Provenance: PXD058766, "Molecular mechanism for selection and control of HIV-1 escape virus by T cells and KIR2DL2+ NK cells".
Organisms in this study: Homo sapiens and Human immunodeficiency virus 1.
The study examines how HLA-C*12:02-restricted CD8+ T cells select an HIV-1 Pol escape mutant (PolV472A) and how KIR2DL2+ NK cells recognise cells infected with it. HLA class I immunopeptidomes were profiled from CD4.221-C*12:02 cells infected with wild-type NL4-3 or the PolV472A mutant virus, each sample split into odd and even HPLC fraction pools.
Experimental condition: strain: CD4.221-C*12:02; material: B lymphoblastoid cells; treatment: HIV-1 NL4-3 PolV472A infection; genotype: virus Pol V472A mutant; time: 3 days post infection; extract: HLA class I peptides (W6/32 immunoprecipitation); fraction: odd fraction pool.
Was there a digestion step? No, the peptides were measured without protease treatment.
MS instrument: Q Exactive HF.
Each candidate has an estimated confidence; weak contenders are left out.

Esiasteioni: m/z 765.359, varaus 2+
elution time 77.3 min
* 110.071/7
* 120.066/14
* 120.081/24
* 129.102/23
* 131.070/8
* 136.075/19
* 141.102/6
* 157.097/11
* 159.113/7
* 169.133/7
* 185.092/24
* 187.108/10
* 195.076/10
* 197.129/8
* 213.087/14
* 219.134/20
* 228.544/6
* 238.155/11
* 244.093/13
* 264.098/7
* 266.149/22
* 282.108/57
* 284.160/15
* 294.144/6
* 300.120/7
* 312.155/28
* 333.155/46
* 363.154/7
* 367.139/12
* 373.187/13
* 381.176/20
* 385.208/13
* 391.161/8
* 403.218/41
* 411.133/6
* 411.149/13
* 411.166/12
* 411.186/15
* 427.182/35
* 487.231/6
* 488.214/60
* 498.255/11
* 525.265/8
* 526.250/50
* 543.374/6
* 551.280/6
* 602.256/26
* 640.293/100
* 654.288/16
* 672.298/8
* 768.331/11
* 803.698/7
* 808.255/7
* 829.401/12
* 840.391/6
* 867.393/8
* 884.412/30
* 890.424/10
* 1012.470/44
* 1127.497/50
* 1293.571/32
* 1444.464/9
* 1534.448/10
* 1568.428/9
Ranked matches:
- DPVDVNPFQDPSVT [99%]
Modifications: none | Calculated mass: 1528.7046 Da | Share of listed intensity explained: 68% | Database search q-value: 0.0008 | Protein: Secretory carrier-associated membrane protein 2 (SCAMP2, O15127) | Position in protein: 11-24 | Observed mass: 1528.703 Da | Residues the ladder does not order: D1-P2, P7-F8, P11-S12
Peaks accounted for: 120.066 y1, 120.081 F immonium, 159.113 SV-CO internal, 169.133 PV-CO internal, 185.092 a2, 187.108 SV internal, 195.076 b2-H2O, 197.129 PV internal, 213.087 b2, 219.134 y2, 244.093 QD internal, 282.108 DPS-H2O internal, 284.160 a3, 294.144 b3-H2O, 300.120 DPS internal, 312.155 b3, 373.187 PFQ internal, 385.208 y4-H2O, 391.161 FQD internal, 403.218 y4, 427.182 b4, 487.231 NPFQ internal, 488.214 PFQD internal, 498.255 a5, 525.265 PVDVN internal, 526.250 b5, 640.293 b6, 672.298 PFQDPS internal, 867.393 b8-NH3, 884.412 b8, 890.424 y8, 1012.470 b9, 1127.497 b10, 1293.571 b12-H2O